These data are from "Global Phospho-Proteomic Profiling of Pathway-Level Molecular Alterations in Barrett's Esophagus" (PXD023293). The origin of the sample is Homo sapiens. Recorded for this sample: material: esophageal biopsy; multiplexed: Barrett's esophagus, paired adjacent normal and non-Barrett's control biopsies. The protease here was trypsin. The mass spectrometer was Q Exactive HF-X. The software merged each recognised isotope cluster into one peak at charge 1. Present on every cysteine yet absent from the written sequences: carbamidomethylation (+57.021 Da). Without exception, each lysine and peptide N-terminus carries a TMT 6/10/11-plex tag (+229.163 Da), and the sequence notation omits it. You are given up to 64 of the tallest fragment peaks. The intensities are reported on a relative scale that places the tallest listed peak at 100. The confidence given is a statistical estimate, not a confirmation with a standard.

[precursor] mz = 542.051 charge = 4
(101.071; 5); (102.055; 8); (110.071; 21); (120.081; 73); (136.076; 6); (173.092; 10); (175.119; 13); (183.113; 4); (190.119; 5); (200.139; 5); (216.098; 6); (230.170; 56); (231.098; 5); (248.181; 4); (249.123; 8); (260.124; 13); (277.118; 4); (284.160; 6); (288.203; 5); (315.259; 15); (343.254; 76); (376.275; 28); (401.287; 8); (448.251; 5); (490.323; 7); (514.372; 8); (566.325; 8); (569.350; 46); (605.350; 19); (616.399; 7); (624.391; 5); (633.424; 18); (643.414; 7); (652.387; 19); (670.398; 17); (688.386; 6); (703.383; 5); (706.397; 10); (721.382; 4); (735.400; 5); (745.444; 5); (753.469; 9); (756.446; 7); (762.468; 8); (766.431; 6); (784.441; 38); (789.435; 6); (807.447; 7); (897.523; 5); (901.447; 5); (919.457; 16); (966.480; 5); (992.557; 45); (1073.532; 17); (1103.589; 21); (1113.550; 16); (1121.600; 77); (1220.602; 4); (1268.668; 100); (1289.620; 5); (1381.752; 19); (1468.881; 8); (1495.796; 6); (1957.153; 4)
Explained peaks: 376.275 y1, 633.424 y3, 762.468 y4, 992.557 y6, 1121.600 y7, 1268.668 y8, 1381.752 y9, 1495.796 y10, 343.254 b1, 569.350 b3, 670.398 b4, 784.441 b5, 897.523 b6, 616.399 y3-NH3, 745.444 y4-NH3, 1103.589 y7-H2O, 652.387 b4-H2O, 766.431 b5-H2O, 315.259 a1, 756.446 a5, 216.098 int(TN), 231.098 int(ET), 249.123 int(FE-CO), 277.118 int(FE), 102.055 imm. E, 120.081 imm. F, 230.170 intact tag
Matches:
1. LPETNLFETEETRK	confident, 99%
Modifications: only the fixed ones; Chemical formula: C90[13C]8H159N21[15N]2O31; Explained intensity: 71%; Backbone bonds with an ion: 10 of 13; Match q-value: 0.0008; From protein: Lysine--tRNA ligase (KARS1, Q15046); Location: 408-421